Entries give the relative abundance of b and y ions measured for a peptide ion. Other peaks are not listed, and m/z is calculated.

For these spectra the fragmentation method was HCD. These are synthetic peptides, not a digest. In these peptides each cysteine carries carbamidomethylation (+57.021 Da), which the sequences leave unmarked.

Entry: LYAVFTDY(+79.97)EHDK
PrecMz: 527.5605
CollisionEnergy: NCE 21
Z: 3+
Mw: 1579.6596
mz=147.113, y=1, annotation=y1
mz=277.155, y=19, annotation=b2
mz=348.192, y=5, annotation=b3
mz=447.260, y=2, annotation=b4
mz=494.176, y=3, annotation=y7²⁺
mz=567.711, y=26, annotation=y8²⁺
mz=617.245, y=13, annotation=y9²⁺
mz=652.763, y=100, annotation=y10²⁺
mz=734.295, y=32, annotation=y11²⁺
mz=771.271, y=2, annotation=y5
mz=886.298, y=4, annotation=y6
mz=987.346, y=6, annotation=y7
mz=1134.414, y=5, annotation=y8
//

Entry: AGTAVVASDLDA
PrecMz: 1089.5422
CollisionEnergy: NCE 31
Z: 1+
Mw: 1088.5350
mz=230.114, y=9, annotation=b3
mz=301.151, y=47, annotation=b4
mz=318.166, y=4, annotation=y3
mz=400.219, y=100, annotation=b5
mz=499.287, y=36, annotation=b6
mz=520.225, y=2, annotation=y5
mz=570.325, y=23, annotation=b7
mz=591.262, y=4, annotation=y6
mz=690.330, y=8, annotation=y7
mz=772.384, y=13, annotation=b9
//

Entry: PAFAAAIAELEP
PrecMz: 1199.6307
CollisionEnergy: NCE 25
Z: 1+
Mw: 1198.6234
mz=169.097, y=3, annotation=b2
mz=316.166, y=8, annotation=b3
mz=387.203, y=11, annotation=b4
mz=458.240, y=24, annotation=b5
mz=529.277, y=100, annotation=b6
mz=642.361, y=82, annotation=b7
mz=713.398, y=58, annotation=b8
mz=842.441, y=94, annotation=b9
mz=884.472, y=6, annotation=y9
mz=955.525, y=75, annotation=b10
mz=1084.567, y=98, annotation=b11
//

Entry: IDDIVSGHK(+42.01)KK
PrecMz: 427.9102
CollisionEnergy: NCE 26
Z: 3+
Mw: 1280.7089
mz=147.113, y=3, annotation=y1
mz=229.118, y=14, annotation=b2
mz=275.208, y=2, annotation=y2
mz=320.200, y=1, annotation=y5²⁺
mz=344.145, y=15, annotation=b3
mz=363.716, y=8, annotation=y6²⁺
mz=413.251, y=19, annotation=y7²⁺
mz=445.313, y=3, annotation=y3
mz=469.793, y=15, annotation=y8²⁺
mz=527.306, y=40, annotation=y9²⁺
mz=582.372, y=2, annotation=y4
mz=584.820, y=100, annotation=y10²⁺
mz=639.394, y=8, annotation=y5
mz=726.426, y=27, annotation=y6
mz=825.494, y=16, annotation=y7
//

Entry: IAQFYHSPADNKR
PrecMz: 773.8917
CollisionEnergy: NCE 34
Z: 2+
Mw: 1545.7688
mz=175.119, y=27, annotation=y1
mz=185.128, y=14, annotation=b2
mz=303.214, y=5, annotation=y2
mz=313.187, y=55, annotation=b3
mz=417.257, y=47, annotation=y3
mz=460.255, y=14, annotation=b4
mz=462.736, y=17, annotation=y8²⁺
mz=532.284, y=4, annotation=y4
mz=544.268, y=10, annotation=y9²⁺
mz=603.321, y=4, annotation=y5
mz=617.802, y=14, annotation=y10²⁺
mz=623.319, y=6, annotation=b5
mz=681.831, y=12, annotation=y11²⁺
mz=700.374, y=90, annotation=y6
mz=717.350, y=27, annotation=y12²⁺
mz=760.378, y=15, annotation=b6
mz=787.406, y=100, annotation=y7
mz=847.410, y=12, annotation=b7
mz=924.465, y=88, annotation=y8
mz=1087.528, y=45, annotation=y9
mz=1130.526, y=3, annotation=b10
mz=1234.596, y=24, annotation=y10
mz=1362.655, y=4, annotation=y11
mz=1372.664, y=2, annotation=b12
mz=1433.692, y=1, annotation=y12
//

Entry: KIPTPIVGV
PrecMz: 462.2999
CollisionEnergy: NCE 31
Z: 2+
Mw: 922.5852
mz=118.086, y=38, annotation=y1
mz=175.108, y=100, annotation=y2
mz=242.186, y=11, annotation=b2
mz=269.173, y=8, annotation=b5²⁺
mz=274.176, y=23, annotation=y3
mz=325.715, y=2, annotation=b6²⁺
mz=339.239, y=4, annotation=b3
mz=440.287, y=24, annotation=b4
mz=484.313, y=19, annotation=y5
mz=537.340, y=16, annotation=b5
mz=585.361, y=2, annotation=y6
mz=650.424, y=66, annotation=b6
mz=682.413, y=6, annotation=y7
mz=749.492, y=22, annotation=b7
mz=806.513, y=12, annotation=b8
//

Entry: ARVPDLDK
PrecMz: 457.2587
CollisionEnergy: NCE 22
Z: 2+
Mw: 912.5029
mz=147.113, y=59, annotation=y1
mz=228.146, y=7, annotation=b2
mz=262.140, y=27, annotation=y2
mz=326.692, y=1, annotation=b6²⁺
mz=327.214, y=7, annotation=b3
mz=375.224, y=95, annotation=y3
mz=384.206, y=4, annotation=b7²⁺
mz=539.294, y=100, annotation=b5
mz=587.304, y=6, annotation=y5
mz=652.378, y=19, annotation=b6
mz=686.372, y=6, annotation=y6
mz=767.405, y=59, annotation=b7
//

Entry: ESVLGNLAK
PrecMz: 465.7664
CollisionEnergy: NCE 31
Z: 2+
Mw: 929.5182
mz=147.113, y=20, annotation=y1
mz=217.082, y=10, annotation=b2
mz=218.150, y=14, annotation=y2
mz=308.195, y=5, annotation=y6²⁺
mz=316.150, y=4, annotation=b3
mz=331.234, y=6, annotation=y3
mz=445.277, y=6, annotation=y4
mz=502.298, y=100, annotation=y5
mz=615.382, y=67, annotation=y6
mz=714.451, y=15, annotation=y7
mz=801.483, y=6, annotation=y8
//

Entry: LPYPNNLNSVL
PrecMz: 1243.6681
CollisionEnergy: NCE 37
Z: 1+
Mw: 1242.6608
mz=132.102, y=2, annotation=y1
mz=211.144, y=100, annotation=b2
mz=231.170, y=7, annotation=y2
mz=374.207, y=39, annotation=b3
mz=471.260, y=15, annotation=b4
mz=585.303, y=24, annotation=b5
mz=699.346, y=46, annotation=b6
mz=812.430, y=7, annotation=b7
mz=870.468, y=10, annotation=y8
mz=926.473, y=4, annotation=b8
mz=1013.505, y=4, annotation=b9
mz=1033.531, y=3, annotation=y9
mz=1130.584, y=3, annotation=y10
//